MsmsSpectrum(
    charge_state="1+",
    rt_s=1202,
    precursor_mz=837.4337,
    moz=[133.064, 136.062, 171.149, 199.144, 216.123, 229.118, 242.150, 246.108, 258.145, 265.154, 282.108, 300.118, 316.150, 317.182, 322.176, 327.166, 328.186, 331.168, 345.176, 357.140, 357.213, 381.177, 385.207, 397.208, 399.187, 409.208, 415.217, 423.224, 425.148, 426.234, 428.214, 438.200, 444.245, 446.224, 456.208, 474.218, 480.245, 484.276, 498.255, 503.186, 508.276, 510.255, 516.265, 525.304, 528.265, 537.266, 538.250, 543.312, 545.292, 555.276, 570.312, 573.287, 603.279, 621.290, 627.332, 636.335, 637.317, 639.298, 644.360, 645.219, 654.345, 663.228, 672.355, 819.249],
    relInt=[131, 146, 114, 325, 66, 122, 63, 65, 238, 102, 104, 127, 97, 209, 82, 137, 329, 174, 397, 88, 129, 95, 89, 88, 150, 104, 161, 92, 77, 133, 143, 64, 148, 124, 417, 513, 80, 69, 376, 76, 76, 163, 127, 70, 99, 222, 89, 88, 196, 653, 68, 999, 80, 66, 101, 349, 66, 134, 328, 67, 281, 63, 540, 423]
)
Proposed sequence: VVESTGVF
Conf.: confident, 99%
Modifications: none; Theoretical neutral mass: 836.4280 Da; Cleavages seen: 6 of 7; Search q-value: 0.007; Source protein: Glyceraldehyde-3-phosphate dehydrogenase (GAPDH, P04406); Location: 95-102; Species: Homo sapiens; Measured neutral mass: 836.426 Da
Peak labels:
| m/z | ion |
|---|---|
| 171.15 | a2 |
| 199.14 | b2 |
| 246.11 | internal-STG |
| 258.15 | internal-TGV |
| 265.15 | y2 |
| 316.15 | internal-VES |
| 322.18 | y3 |
| 328.19 | b3 |
| 345.18 | internal-STGV |
| 397.21 | b4-H2O |
| 415.22 | b4 |
| 423.22 | y4 |
| 498.26 | b5-H2O |
| 510.26 | y5 |
| 516.27 | b5 |
| 545.29 | a6 |
| 555.28 | b6-H2O |
| 573.29 | b6 |
| 621.29 | y6-H2O |
| 639.30 | y6 |
| 644.36 | a7 |
| 654.35 | b7-H2O |
| 672.36 | b7 |

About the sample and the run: The sample was sourced from Homo sapiens. Conditions of this sample: strain: A375; material: melanoma cells; extract: MHC class I immunopeptides (mild acid elution); method: Orbitrap Astral, data dependent acquisition. The experiment did not involve protease digestion of the sample. Fragmentation type: HCD.